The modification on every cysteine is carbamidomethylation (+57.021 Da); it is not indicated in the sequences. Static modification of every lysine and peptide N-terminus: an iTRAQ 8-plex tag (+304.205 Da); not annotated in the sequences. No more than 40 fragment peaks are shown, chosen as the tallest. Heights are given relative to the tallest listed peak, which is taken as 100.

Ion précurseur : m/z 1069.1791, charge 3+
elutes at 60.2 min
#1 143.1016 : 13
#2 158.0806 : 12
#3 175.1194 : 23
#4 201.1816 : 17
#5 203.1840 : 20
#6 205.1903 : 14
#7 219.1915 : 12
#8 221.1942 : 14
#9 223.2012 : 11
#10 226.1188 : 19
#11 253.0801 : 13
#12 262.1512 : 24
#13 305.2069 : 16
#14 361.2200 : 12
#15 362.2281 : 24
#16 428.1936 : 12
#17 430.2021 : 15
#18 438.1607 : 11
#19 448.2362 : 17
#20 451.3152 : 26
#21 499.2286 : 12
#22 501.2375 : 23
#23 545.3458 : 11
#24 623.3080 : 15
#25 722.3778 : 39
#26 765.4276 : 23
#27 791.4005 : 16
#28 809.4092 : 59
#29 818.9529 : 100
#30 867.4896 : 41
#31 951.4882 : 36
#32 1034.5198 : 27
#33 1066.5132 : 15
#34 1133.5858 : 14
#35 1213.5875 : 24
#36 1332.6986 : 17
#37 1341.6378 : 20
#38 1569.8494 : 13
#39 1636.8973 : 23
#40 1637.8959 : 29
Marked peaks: y1 (175.1194); int PQ (226.1188); y2 (262.1512); y3 (361.2200); b1 (362.2281); y5 (545.3458); b3 (623.3080); b4 (722.3778); y7 (765.4276); b5-H2O (791.4005); b5 (809.4092); y9 (951.4882); b7 (1034.5198); y10 (1066.5132); b8 (1133.5858); y11 (1213.5875); y12 (1341.6378)
Candidates, best first:
1. GCTVSPQVEDSEGTIQFDGEGYALVSR	0.99
Modified residues: only the fixed ones
Calculated monoisotopic mass: 3204.5188 Da
Precursor mass error: -1.0 ppm
Matched intensity: 45%
Cleavages seen: 15 of 26
Observed mass: 3204.515 Da
Stretches of unproven order: C2-T3, P6-Q7, E9-I15, G19-E20, G21-Y22, A23-L24

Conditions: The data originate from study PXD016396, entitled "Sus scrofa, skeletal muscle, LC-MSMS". organism=Sus scrofa domesticus. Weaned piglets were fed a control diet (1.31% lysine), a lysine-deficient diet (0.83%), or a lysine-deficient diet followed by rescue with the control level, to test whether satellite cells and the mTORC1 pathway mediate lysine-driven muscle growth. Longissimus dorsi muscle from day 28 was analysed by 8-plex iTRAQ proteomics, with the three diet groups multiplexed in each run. Experimental condition: run type: fraction series; strain: Duroc x Landrace x Large White crossbred; material: longissimus dorsi skeletal muscle; multiplexed diets: control (1.31% lysine), lysine deficiency (0.83% lysine), lysine rescue, pooled reference; fraction: 10. Digestion was done with trypsin. Fragmentation: HCD; instrument: Orbitrap Fusion.